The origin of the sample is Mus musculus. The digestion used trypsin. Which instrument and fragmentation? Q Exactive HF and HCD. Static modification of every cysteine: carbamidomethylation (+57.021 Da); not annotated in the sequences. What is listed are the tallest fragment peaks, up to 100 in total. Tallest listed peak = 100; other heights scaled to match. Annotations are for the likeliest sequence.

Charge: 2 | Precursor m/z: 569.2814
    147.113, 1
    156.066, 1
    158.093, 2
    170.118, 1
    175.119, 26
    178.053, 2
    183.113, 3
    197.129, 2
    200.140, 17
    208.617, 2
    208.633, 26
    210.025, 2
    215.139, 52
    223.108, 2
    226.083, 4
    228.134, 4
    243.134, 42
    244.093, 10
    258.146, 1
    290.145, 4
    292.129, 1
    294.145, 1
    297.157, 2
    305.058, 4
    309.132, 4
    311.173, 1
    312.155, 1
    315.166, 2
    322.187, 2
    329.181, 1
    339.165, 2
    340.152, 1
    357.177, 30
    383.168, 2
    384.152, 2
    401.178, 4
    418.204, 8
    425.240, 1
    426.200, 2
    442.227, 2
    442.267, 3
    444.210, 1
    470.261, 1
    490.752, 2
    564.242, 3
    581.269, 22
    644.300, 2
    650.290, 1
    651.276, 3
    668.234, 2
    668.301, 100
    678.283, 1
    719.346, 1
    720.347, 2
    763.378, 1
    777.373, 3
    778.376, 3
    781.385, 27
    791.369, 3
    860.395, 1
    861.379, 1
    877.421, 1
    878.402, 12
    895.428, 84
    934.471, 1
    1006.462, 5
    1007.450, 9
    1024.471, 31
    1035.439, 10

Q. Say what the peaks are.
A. y(1) 175.119 | y(2) 290.145 | y(3) 418.204 | y(4) 581.269 | y(5) 668.301 | y(6) 781.385 | y(7) 895.428 | y(8) 1024.471 | b(2) 243.134 | b(3) 357.177 | b(4) 470.261 | y(1)-NH3 158.093 | y(3)-NH3 401.178 | y(4)-NH3 564.242 | y(5)-H2O 650.290 | y(5)-NH3 651.276 | y(6)-H2O 763.378 | y(7)-H2O 877.421 | y(7)-NH3 878.402 | y(8)-H2O 1006.462 | y(8)-NH3 1007.450 | b(3)-H2O 339.165 | b(3)-NH3 340.152 | a(2) 215.139 | a(3) 329.181 | a(4) 442.267 | int NI-CO 200.140 | int EN-H2O 226.083 | int NI 228.134 | int EN 244.093 | int YQ 292.129 | int NIS-H2O 297.157 | int NIS 315.166 | int ENIS 444.210

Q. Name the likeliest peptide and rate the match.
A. {"IENISYQDR": "99%"}

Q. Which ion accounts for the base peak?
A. The peak at m/z 668.301 is assigned to y(5), which represents the last 5 residues (SYQDR), charge 1+.

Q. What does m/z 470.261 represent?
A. Assignment for m/z 470.261: b(4), i.e. the first 4 residues (IENI), charge 1+.

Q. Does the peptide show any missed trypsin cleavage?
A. The peptide contains none.

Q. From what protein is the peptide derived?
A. Neural cell adhesion molecule L1-like protein (Chl1, P70232), residues 297 to 305.